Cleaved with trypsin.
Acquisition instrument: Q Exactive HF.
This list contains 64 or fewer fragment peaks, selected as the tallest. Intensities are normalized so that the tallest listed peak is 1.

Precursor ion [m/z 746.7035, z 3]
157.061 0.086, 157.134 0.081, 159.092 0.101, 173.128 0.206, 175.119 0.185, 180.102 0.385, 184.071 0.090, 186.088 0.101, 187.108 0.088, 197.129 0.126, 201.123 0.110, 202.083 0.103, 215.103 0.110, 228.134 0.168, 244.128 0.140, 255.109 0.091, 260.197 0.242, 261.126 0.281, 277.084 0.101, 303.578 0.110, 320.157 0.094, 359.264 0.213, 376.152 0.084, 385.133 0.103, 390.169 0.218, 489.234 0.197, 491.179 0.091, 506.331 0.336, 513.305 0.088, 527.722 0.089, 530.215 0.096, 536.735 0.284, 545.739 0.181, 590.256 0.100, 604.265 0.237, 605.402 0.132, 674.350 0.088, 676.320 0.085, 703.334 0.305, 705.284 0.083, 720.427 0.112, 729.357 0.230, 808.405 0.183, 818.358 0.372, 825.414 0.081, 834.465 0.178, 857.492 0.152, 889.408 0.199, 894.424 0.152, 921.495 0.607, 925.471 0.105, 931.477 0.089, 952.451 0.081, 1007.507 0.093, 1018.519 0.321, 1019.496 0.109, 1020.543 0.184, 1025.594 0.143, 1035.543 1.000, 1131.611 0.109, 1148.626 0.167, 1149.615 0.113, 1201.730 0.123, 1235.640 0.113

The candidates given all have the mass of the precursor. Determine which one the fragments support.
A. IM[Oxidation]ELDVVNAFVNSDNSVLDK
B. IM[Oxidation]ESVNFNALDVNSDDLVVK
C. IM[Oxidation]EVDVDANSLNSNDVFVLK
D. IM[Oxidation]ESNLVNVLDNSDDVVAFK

IM[Oxidation]EVDVDANSLNSNDVFVLK, choice C.

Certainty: near certain, 99%
Labelled peaks: y2+ at 260.197 | y3+ at 359.264 | y4+ at 506.331 | y5+ at 605.402 | y6+ at 720.427 | y7+ at 834.465 | y8+ at 921.495 | y9+ at 1035.543 | y10+ at 1148.626 | y11+ at 1235.640 | b2+ at 261.126 | b3+ at 390.169 | b4+ at 489.234 | b5+ at 604.265 | b6+ at 703.334 | b7+ at 818.358 | b8+ at 889.408 | y9-NH3+ at 1018.519 | y10-NH3+ at 1131.611 | b2-CH4SO+ at 197.129 | internal SL-CO at 173.128 | internal NS-H2O at 184.071 | internal AN at 186.088 | internal VD-CO at 187.108 | internal SL at 201.123 | internal NS at 202.083 | internal VD at 215.103 | internal LN at 228.134 | internal M[Oxidation]E at 277.084 | internal M[Oxidation]EV at 376.152 | internal M[Oxidation]EVD at 491.179